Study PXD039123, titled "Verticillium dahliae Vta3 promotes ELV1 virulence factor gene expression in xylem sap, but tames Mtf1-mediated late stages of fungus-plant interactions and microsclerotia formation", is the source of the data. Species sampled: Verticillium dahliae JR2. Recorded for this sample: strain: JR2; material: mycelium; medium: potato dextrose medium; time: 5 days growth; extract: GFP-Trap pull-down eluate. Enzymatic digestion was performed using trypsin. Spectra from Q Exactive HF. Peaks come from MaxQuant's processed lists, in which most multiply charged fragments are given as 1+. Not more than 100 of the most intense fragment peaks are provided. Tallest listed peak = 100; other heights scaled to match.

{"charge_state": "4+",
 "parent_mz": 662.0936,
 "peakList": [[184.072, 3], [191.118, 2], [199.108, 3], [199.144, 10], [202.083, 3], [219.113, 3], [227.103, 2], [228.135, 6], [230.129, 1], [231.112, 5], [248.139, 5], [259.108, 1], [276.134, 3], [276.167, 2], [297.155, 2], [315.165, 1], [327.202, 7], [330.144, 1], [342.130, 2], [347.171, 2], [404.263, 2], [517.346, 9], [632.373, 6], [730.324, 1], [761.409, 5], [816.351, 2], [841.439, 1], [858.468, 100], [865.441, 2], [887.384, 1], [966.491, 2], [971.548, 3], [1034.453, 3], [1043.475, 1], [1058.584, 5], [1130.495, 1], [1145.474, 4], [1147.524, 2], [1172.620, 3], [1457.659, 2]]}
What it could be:
#1 VVQFASAEDRDAALNSLPEDLKTR | 0.90
Theoretical neutral mass: 2644.3457 Da
Intensity explained: 87%
Bonds covered: 11 of 23
Protein: DUF2433 domain-containing protein (BJF96_g2724, A0AA44WQA3)
Position in protein: 540-563
Organism: Verticillium dahliae
Precursor neutral mass: 2644.345 Da
Order taken from the database: F4-L14, T23-R24
Fragment ions: internal NS-H2O at 184.072; internal FA-CO at 191.118; internal PE-CO at 199.108; b2 at 199.144; internal NS at 202.083; internal FA at 219.113; internal PE at 227.103; internal VQ at 228.135; internal QF-CO at 248.139; internal QF at 276.134; y2 at 276.167; internal LNS-H2O at 297.155; internal LNS at 315.165; b3 at 327.202; internal PED at 342.130; internal QFA at 347.171; y3 at 404.263; y4 at 517.346; y5 at 632.373; y6 at 761.409; y7-NH3 at 841.439; y7 at 858.468; y8 at 971.548; y9 at 1058.584; y10 at 1172.620